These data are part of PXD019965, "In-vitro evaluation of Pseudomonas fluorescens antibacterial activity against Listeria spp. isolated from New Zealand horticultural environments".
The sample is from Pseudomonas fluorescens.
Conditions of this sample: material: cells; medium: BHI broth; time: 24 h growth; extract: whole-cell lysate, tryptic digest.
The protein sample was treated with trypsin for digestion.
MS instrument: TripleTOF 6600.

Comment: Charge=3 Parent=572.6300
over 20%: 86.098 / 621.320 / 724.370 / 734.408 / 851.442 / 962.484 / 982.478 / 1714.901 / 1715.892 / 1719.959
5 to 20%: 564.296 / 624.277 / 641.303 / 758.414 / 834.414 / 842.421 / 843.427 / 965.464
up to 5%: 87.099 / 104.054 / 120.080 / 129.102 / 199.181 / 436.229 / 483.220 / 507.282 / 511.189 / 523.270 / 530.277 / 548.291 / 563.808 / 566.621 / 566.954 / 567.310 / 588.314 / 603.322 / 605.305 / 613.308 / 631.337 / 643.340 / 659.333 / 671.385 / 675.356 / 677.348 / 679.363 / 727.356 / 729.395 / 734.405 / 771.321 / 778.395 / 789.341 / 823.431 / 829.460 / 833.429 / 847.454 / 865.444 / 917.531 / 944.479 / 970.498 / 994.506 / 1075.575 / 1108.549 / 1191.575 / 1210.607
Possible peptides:
1. QDFHLPLMIGGATTSK [90%]
Calculated mass: 1714.8712 Da
Share of listed intensity explained: 47%
Bonds covered: 6 of 15
Assigned peaks: immonium L/I at 86.098, immonium L/I+i at 87.099, immonium M at 104.054, immonium F at 120.080, y1-H2O at 129.102, y5 at 507.282, b4-NH3 at 511.189, b9²⁺ at 548.291, y6 at 564.296, prec-H2O³⁺ at 566.621, prec-NH3³⁺ at 566.954, b11²⁺ at 605.305, a5 at 613.308, y7 at 621.320, b5-NH3 at 624.277, b5 at 641.303, y8 at 734.405, b7-H2O at 833.429, b7-NH3 at 834.414, b7 at 851.442, y9 at 865.444, b8-NH3 at 965.464, b8 at 982.478, y11 at 1075.575, b11-H2O at 1191.575